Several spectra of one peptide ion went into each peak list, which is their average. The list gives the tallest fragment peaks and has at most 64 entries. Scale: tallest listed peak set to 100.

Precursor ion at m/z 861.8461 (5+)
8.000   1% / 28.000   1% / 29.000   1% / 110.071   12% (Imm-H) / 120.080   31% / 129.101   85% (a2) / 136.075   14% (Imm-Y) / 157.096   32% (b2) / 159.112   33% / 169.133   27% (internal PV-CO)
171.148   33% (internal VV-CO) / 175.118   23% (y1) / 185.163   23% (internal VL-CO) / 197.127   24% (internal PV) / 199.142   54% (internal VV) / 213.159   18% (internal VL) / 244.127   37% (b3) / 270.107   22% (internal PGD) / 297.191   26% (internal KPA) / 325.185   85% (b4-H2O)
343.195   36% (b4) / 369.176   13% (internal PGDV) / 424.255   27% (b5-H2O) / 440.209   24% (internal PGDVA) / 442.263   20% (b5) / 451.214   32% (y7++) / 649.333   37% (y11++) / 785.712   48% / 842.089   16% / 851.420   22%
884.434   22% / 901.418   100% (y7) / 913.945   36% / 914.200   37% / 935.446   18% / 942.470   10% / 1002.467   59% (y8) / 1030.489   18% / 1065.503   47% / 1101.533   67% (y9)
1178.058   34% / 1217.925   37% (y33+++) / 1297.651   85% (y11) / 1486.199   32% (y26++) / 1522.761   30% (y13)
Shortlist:
* GVSVVVLPGDVALKPAPEGATMHWYHAPQPVVTPEEEELR 90%
Matched intensity: 75%; Protein's organism: Escherichia coli; Residues the ladder does not order: G1-V2, V6-L7, P8-K14, P15-A27, P28-Q29, P30-V31, P34-L39

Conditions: The sample analysed here came from Escherichia coli. The experiment used HCD for fragmentation.